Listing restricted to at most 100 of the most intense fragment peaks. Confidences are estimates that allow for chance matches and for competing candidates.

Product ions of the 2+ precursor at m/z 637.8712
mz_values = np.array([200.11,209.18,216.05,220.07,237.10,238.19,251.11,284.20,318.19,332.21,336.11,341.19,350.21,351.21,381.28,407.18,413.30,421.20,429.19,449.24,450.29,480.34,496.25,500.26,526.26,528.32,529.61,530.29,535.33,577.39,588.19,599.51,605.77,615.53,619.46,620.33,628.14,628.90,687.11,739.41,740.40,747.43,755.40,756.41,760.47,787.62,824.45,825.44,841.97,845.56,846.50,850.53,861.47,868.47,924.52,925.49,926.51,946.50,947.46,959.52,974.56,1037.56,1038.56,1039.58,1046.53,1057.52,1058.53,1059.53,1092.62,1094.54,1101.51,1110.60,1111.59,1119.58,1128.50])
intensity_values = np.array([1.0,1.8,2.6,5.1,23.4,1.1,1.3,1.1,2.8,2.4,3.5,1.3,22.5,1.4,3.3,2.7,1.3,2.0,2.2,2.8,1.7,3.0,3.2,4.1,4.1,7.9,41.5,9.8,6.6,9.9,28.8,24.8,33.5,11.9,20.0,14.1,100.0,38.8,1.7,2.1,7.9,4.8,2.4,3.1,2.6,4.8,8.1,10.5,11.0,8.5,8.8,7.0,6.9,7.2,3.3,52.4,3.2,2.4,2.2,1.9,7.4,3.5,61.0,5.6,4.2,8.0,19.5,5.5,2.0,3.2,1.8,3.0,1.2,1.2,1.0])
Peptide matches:
- VHIGQVIM[Oxidation]SIR[Label:13C(6)] - confident
PTMs: oxidation on M8 and a heavy SILAC label on R11; Chemical formula: C49[13C]6H97N17O15S; Precursor error: +0.5 ppm; Matched intensity: 34%; Observed mass: 1273.728 Da
Peak assignments: b2 at 237.10; b3-18 at 332.21; b3 at 350.21; b3+i at 351.21; y3 at 381.28; b4 at 407.18; y4 at 528.32; b5 at 535.33; y10^2 at 588.19; y6 at 740.40; b7 at 747.43; y7-18 at 850.53; y7 at 868.47; y8 at 925.49; y8+i at 926.51; y9 at 1038.56; y9+i at 1039.58; b10 at 1094.54

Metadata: The sample is from Homo sapiens. The sample: strain: 293T; material: cell lysate; extract: streptavidin affinity purification. Proteins were subjected to digestion with trypsin. The mass spectrometer was LTQ Orbitrap Velos. Low-resolution MS/MS; allow 0.5 m/z on fragment masses.